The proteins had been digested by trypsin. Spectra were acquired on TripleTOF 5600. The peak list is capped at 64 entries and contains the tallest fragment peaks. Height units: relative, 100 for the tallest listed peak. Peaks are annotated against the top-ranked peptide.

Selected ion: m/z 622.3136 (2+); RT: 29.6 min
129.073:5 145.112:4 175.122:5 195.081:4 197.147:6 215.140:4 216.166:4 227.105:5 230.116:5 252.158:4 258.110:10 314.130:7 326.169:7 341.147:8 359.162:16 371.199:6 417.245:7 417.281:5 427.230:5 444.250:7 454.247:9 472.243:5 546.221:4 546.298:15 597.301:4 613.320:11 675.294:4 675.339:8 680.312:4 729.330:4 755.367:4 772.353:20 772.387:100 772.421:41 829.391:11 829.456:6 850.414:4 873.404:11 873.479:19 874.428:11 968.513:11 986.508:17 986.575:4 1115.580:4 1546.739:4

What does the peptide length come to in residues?
It has 11 residues.

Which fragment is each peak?
175.122: y1 +R | 417.245: y3 +LE | 546.298: y4 +E | 675.339: y5 +E | 772.387: y6 +P | 873.404: y7 +T | 986.508: y8 +L | 1115.580: y9 +E | 258.110: b3 +AGE | 371.199: b4 +L | 472.243: b5 +T | 755.367: y6-NH3 | 968.513: y8-H2O | 454.247: b5-H2O | 680.312: b7-H2O | 230.116: a3 | 444.250: a5 | 613.320: p-H2O²⁺ | 215.140: LT internal | 227.105: PE internal

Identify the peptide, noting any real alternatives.
AGELTPEELER, 99%

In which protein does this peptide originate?
40S ribosomal protein S18 (LOC100285246, B4G286, Zea mays), residues 56 to 66 (shared; other genes: 1).

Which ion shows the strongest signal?
Peak at m/z 772.387, assigned y6: the last 6 residues (PEELER), charge 1+.